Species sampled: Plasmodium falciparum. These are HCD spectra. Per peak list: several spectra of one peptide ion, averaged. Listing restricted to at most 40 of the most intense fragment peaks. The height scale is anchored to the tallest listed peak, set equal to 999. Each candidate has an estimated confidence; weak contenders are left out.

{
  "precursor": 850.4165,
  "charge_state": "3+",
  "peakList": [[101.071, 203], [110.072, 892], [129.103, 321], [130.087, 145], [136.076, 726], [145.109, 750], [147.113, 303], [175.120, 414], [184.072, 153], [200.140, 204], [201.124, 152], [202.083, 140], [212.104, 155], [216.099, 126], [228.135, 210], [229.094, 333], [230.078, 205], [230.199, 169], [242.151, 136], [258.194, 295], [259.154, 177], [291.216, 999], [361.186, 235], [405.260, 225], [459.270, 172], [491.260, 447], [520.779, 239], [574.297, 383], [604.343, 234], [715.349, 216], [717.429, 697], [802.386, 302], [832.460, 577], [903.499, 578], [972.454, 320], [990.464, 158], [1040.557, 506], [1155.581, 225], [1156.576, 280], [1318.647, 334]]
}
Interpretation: [iTRAQ4plex]-ISNDNNTSLQYDHADLITNTR (0.99)
Share of listed intensity explained: 78% | Bonds covered: 14 of 20 | Order taken from the database: S2-N3, T7-S8, L9-Q10, T18-T20
Marked peaks:
  101.071 immonium Q
  110.072 immonium H
  136.076 immonium Y
  145.109 intact tag
  175.120 y1+
  184.072 SN-H2O internal
  201.124 SL internal
  202.083 SN internal
  216.099 NT internal
  229.094 NN internal
  230.078 ND internal
  230.199 a1+
  242.151 LQ internal
  258.194 b1+
  459.270 b3+
  491.260 y4+
  520.779 y9++
  574.297 b4+
  604.343 y5+
  715.349 y12-NH3++
  717.429 y6+
  802.386 b6+
  832.460 y7+
  903.499 y8+
  972.454 b8-H2O+
  990.464 b8+
  1040.557 y9+
  1155.581 y10+
  1156.576 y10+ M+1
  1318.647 y11+